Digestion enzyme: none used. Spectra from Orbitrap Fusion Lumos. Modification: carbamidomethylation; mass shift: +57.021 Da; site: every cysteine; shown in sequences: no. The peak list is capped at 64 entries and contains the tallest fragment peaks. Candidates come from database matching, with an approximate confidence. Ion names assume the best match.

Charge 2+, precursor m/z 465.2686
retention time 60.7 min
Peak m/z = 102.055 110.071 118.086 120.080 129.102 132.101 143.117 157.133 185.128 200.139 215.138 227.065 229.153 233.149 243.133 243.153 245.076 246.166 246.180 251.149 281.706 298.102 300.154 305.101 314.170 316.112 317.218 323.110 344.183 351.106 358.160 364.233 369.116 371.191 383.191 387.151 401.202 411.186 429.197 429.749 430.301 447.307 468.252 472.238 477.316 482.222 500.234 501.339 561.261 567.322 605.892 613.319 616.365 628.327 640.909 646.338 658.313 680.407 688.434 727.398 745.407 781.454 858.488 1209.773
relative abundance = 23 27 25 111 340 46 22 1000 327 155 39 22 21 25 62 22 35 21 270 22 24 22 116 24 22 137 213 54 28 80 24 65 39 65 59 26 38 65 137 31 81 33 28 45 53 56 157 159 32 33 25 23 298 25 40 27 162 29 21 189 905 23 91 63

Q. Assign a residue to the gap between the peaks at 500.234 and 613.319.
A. The peaks are 113.085 apart, matching leucine or isoleucine (L/I) with residue mass 113.084.

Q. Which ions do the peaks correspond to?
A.
mz,ion
118.086,y1 +V
246.180,y2 +K
317.218,y3 +A
430.301,y4 +L
501.339,y5 +A
616.365,y6 +D
745.407,y7 +E
858.488,y8 +L
429.749,y8^2
185.128,b2 +AL
314.170,b3 +E
429.197,b4 +D
500.234,b5 +A
613.319,b6 +L
229.153,y2-NH3
727.398,y7-H2O
411.186,b4-H2O
482.222,b5-H2O
157.133,a2
401.202,a4
472.238,a5
200.139,int(AK)
215.138,int(LE-CO)
227.065,int(ED-H2O)
243.133,int(LE)
245.076,int(ED)
298.102,int(EDA-H2O)
300.154,int(DAL)
316.112,int(EDA)
358.160,int(LED)
371.191,int(DALA)
102.055,immonium E

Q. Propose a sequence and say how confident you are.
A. ALEDALAKV - very high

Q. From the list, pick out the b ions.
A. b2, b3, b4, b5 and b6.